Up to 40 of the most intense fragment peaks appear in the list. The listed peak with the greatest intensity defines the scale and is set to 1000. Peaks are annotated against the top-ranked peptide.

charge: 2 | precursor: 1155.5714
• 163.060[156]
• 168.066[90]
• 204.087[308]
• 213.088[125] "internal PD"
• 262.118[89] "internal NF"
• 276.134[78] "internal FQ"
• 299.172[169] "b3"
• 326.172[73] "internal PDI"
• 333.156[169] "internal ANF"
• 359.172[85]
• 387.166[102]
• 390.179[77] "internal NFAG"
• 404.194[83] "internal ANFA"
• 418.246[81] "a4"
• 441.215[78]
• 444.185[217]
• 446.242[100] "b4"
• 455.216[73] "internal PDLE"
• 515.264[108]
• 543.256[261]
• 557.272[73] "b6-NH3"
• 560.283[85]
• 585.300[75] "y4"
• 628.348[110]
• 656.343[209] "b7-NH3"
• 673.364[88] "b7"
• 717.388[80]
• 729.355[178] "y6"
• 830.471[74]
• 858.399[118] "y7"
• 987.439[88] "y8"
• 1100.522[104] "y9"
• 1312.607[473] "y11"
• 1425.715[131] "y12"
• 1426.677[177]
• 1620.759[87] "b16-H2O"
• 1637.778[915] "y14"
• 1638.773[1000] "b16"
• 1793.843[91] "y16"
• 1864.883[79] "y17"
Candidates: {"IANFAGVPDIPDLEEGSFQYK": "99%"}
Modified residues: none | Chemical formula: C106H156N24O34 | Monoisotopic mass: 2309.1216 Da | Precursor mass error: +2.9 ppm | Bond coverage: 12 of 20 | Neutral mass: 2309.128 Da | Stretches of unproven order: I1-N3, G6-V7, P8-D9, P11-D12, F18-K21

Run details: enzyme=trypsin. Method used for fragmentation: HCD.